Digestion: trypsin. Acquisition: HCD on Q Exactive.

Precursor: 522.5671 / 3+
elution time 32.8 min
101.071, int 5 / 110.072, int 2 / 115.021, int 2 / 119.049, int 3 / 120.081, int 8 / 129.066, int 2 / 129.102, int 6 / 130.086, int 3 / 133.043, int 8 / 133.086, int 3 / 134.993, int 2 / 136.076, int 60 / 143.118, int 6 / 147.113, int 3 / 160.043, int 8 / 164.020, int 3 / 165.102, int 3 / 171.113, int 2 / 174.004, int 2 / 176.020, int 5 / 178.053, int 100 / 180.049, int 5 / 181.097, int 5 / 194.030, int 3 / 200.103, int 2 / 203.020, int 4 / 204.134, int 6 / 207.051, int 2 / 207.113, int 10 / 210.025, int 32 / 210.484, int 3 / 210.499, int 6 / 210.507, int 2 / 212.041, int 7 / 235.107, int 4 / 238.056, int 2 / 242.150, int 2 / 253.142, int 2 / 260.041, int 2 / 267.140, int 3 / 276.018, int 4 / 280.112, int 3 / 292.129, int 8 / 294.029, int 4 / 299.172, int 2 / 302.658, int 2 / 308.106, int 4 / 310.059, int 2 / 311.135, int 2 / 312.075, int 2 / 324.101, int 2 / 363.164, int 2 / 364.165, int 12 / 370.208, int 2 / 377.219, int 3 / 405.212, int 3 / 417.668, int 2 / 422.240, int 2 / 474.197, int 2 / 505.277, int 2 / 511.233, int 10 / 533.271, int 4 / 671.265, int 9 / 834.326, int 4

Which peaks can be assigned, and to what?
147.113 (y1) | 204.134 (y2) | 364.165 (y3) | 511.233 (y4) | 671.265 (y5) | 834.326 (y6) | 417.668 (y6^2) | 235.107 (b2) | 292.129 (b3) | 405.212 (b4) | 533.271 (b5) | 129.102 (y1-H2O) | 130.086 (y1-NH3) | 207.113 (a2) | 377.219 (a4) | 505.277 (a5) | 200.103 (int. AGA) | 242.150 (int. AGL) | 299.172 (int. GLQ) | 363.164 (int. AGAY) | 370.208 (int. AGLQ) | 101.071 (imm(Q)) | 120.081 (imm(F)) | 133.043 (imm(C(cam))) | 136.076 (imm(Y))

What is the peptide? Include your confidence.
YAGLQAGAYC(+57.02)FC(+57.02)GK
Confidence: very strong, 99%
Close rivals: none

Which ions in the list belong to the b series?
b2, b3, b4 and b5.

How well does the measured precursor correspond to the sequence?
Compared with the calculated m/z (522.5674), the error amounts to -0.5 ppm.